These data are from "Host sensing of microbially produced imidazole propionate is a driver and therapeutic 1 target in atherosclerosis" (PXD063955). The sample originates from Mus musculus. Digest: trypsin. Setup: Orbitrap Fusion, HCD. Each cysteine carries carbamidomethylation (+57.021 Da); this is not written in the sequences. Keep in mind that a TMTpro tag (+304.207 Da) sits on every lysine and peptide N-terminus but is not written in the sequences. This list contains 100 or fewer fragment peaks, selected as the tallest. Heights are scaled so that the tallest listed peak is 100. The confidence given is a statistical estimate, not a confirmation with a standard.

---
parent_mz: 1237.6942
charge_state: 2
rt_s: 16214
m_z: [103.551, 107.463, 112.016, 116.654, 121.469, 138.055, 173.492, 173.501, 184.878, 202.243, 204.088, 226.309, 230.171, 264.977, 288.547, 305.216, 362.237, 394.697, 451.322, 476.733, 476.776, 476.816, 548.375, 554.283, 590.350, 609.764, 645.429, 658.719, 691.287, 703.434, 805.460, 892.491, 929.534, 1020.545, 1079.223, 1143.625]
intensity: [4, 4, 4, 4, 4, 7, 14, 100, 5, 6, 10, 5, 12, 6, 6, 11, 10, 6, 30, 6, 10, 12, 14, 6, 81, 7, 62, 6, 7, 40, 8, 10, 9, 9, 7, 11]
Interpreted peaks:
451.322,y_1
548.375,y_2
645.429,y_3
805.460,y_4
892.491,y_5
1020.545,y_6
362.237,b_1
590.350,b_3
703.434,b_4
929.534,b_6
1143.625,b_8
554.283,internal-PEVDL
305.216,intact tag
Interpretation: GLDIPEVDLVVQSCPPK
Confidence: 99%
Mods: only the fixed ones; Chemical formula: C98[13C]14H186N22[15N]4O33S; Theoretical neutral mass: 2473.3747 Da; Mass error: -0.4 ppm; Intensity explained: 55%; Backbone bonds with an ion: 11 of 16; Organism: Mus musculus; Order not shown by the fragments: L2-D3, P5-E6, V7-D8, L9-V11